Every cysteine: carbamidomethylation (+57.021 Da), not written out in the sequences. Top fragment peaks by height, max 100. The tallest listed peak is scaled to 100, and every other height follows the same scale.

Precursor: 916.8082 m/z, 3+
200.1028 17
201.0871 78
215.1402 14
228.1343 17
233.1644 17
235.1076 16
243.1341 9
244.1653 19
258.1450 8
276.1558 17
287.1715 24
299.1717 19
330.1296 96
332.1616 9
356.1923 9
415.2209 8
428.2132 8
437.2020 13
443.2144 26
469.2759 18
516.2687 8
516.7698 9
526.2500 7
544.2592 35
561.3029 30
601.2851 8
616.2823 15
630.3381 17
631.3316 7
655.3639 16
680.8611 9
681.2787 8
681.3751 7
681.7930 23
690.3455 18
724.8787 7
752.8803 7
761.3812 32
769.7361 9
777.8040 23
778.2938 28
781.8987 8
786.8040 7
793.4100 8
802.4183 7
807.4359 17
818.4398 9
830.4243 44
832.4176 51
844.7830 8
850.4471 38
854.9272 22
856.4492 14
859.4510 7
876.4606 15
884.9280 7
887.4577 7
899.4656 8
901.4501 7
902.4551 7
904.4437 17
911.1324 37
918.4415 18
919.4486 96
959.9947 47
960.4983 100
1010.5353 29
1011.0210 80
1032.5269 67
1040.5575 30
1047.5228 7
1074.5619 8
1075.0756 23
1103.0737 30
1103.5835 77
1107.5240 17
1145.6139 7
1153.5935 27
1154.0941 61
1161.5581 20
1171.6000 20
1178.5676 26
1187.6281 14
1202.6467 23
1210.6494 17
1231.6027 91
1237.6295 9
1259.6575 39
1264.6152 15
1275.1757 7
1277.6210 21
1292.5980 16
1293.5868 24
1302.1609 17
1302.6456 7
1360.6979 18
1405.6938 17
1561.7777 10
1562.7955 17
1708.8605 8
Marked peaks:
  960.4983 y19^2 isotope
  330.1296 b3
  919.4486 y8
  201.0871 b2
  1103.5835 y22^2 isotope
  1032.5269 y9
  1154.0941 y23^2 isotope
  832.4176 y7
  959.9947 y19^2
  830.4243 b8
  1259.6575 y12
  850.4471 b18-17^2
  911.1324 p-17^3
  544.2592 b5
  761.3812 y6
  1040.5575 b10
  1103.0737 y22^2
  561.3029 y4
  1010.5353 y20^2
  1153.5935 y23^2
  443.2144 b4
  287.1715 int TGK
  1202.6467 y11
  854.9272 y17^2
  1360.6979 y13
  690.3455 y5
  630.3381 y12^2
  276.1558 y2
  228.1343 int GGL
  1187.6281 b11
  215.1402 int LT
  1561.7777 y16
  356.1923 b7-18^2
  680.8611 y13^2
  243.1341 int EL
  516.7698 y9^2
  1074.5619 y21^2
  415.2209 a4
  258.1450 y2-18
  793.4100 b17-18^2
  1708.8605 y17
  601.2851 b6
  516.2687 a5
  1145.6139 y10
  752.8803 y15^2
  526.2500 b5-18
  902.4551 y18-18^2
  901.4501 y8-18
Best candidate: AEELTGKTPIFGGSTGGLLSAAEREEK (prob. 0.99)
PTMs: none
Formula: C118H194N32O43
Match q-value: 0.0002
Observed mass: 2747.403 Da
Residues whose order the peaks leave open: A1-E2, P9-I10, G13-S14, R24-E25, E26-K27

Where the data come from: Species: Phormidium sp. OSCR. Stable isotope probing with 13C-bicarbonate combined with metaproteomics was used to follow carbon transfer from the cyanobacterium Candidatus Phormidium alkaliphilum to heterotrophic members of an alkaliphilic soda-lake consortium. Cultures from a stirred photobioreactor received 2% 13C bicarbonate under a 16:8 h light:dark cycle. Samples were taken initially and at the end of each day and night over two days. Experimental condition: material: cell pellet; treatment: 13C-bicarbonate (2% 13C); setting: stirred photobioreactor, 16:8 h light:dark. The proteins had been digested by trypsin. The peptide ions were fragmented by HCD; the mass spectrometer was Q Exactive.